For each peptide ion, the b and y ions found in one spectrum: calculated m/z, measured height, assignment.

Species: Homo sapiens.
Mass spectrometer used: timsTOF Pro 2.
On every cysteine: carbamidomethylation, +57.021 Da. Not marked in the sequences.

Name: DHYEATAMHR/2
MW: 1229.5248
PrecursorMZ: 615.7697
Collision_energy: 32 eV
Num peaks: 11
253.093 600 b_2
416.156 176 b_3
514.255 432 y_4
545.199 424 b_4
615.303 227 y_5
616.236 462 b_5
686.340 999 y_6
717.284 357 b_6
815.383 483 y_7
919.361 302 b_8
978.446 294 y_8

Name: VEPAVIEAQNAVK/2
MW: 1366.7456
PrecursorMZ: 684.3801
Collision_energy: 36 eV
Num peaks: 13
229.118 442 b_2
317.218 697 y_3
326.171 469 b_3
397.208 429 b_4
496.277 375 b_5
559.320 637 y_5
630.357 369 y_6
759.400 744 y_7
809.440 691 b_8
872.484 999 y_8
971.552 483 y_9
1042.589 563 y_10
1139.642 664 y_11

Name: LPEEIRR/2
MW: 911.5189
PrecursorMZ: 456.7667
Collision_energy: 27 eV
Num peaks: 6
444.304 805 y_3
469.229 502 b_4
573.347 455 y_4
702.389 999 y_5
738.414 419 b_6
799.442 502 y_6

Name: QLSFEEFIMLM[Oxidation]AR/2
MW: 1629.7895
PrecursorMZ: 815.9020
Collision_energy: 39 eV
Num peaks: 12
393.191 549 y_3
506.276 816 y_4
605.293 952 b_5
637.316 534 y_5
734.336 879 b_6
750.400 575 y_6
881.404 471 b_7
897.469 999 y_7
1026.511 366 y_8
1155.554 214 y_9
1302.622 596 y_10
1389.654 774 y_11

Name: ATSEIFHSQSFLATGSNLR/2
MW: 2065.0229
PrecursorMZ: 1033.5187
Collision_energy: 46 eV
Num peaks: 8
502.251 923 b_5
647.347 999 y_6
718.384 709 y_7
786.378 694 b_7
873.410 511 b_8
1065.569 557 y_10
1235.569 854 b_11
1280.659 549 y_12

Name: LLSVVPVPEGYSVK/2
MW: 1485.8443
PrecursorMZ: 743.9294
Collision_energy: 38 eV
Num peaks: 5
609.397 999 b_6
779.393 486 y_7
975.515 421 y_9
1074.583 513 y_10
1260.683 559 y_12

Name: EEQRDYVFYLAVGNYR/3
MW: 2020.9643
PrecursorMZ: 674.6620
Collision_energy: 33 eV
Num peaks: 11
411.175 511 b_6^2
460.709 740 b_7^2
509.247 999 y_4
608.315 597 y_5
615.775 804 b_9^2
679.352 580 y_6
792.436 672 y_7
818.418 896 y_13^2
920.411 792 b_7
1067.479 385 b_8
1230.543 896 b_9

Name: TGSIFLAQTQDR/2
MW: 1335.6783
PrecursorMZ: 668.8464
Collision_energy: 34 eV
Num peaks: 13
246.108 405 b_3
290.146 508 y_2
359.193 306 b_4
506.261 702 b_5
519.252 693 y_4
619.345 211 b_6
647.311 629 y_5
690.382 547 b_7
718.348 999 y_6
818.441 439 b_8
831.432 663 y_7
978.500 241 y_8
1091.584 512 y_9

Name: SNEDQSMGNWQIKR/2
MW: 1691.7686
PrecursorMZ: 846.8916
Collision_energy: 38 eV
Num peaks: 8
446.152 102 b_4
574.210 567 b_5
792.283 754 b_7
901.500 567 y_7
1032.541 999 y_8
1119.573 863 y_9
1247.631 372 y_10
1362.658 576 y_11

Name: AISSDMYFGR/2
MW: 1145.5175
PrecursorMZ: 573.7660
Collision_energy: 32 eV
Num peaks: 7
272.160 262 b_3
379.209 572 y_3
542.272 627 y_4
673.313 999 y_5
875.372 365 y_7
962.404 723 y_8
972.413 358 b_9

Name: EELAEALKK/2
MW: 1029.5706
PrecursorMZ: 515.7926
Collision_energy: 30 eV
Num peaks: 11
259.092 344 b_2
275.208 584 y_2
372.177 388 b_3
388.292 770 y_3
459.329 982 y_4
572.256 753 b_5
588.372 999 y_5
659.409 912 y_6
772.493 55 y_7
884.472 775 b_8
901.535 568 y_8

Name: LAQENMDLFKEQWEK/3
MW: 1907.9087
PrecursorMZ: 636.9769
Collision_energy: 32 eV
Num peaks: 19
276.155 606 y_2
313.187 546 b_3
424.219 721 y_6^2
442.230 696 b_4
462.235 393 y_3
554.295 465 y_8^2
556.273 418 b_5
590.293 341 y_4
611.809 568 y_9^2
677.329 525 y_10^2
719.336 512 y_5
734.350 551 y_11^2
798.872 969 y_12^2
847.431 380 y_6
862.901 431 y_13^2
898.420 999 y_14^2
994.499 448 y_7
1107.583 359 y_8
1319.630 252 b_11